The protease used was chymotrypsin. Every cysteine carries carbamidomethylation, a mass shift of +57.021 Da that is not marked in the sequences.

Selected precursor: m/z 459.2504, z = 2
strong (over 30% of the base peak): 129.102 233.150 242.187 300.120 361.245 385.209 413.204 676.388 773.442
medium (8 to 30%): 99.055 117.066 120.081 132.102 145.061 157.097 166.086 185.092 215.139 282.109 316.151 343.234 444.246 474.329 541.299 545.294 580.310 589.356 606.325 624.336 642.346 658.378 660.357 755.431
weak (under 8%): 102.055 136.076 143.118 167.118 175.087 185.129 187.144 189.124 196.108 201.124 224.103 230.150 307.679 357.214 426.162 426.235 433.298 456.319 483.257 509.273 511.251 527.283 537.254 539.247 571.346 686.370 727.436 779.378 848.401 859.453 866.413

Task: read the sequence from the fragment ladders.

The neutral mass of the precursor (m/z 459.2504, 2+) is 916.486 Da.

y series, read from the C-terminus, beginning at water plus a proton (19.018):
y1 132.102: +113.084 = L/I
y2 233.150: +101.048 = T
y3 361.245: +128.095 = K
y4 474.329: +113.084 = L/I
y5 589.356: +115.027 = D
y6 676.388: +87.032 = S
y7 773.442: +97.054 = P
Step from the last y ion to MH+: 144.05 = perhaps G + S (order unknown)

Result: <144.05>PSDLKTL, incomplete where a mass is shown. L stands for leucine or isoleucine, which have the same mass.

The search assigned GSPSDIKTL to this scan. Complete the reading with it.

- GS: calculated 144.053, observed 144.05
The peptide's calculated mass is 916.487 Da.

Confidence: firm, 99%
Fragment matches:
* 300.120 = internal PSD
* 773.442 = y7
* 676.388 = y6
* 361.245 = y3
* 413.204 = internal PSDI
* 233.150 = y2
* 642.346 = internal PSDIKT
* 132.102 = y1
* 117.066 = a2
* 474.329 = y4
* 541.299 = internal PSDIK
* 145.061 = b2
* 589.356 = y5
* 444.246 = internal SDIK
* 755.431 = y7-H2O
* 343.234 = y3-H2O
* 282.109 = internal PSD-H2O
* 215.139 = y2-H2O
* 658.378 = y6-H2O
* 316.151 = internal SDI
* 456.319 = y4-H2O
* 224.103 = b3-H2O
* 357.214 = internal DIK
* 426.162 = b5-H2O
* 539.247 = b6-H2O
* 571.346 = y5-H2O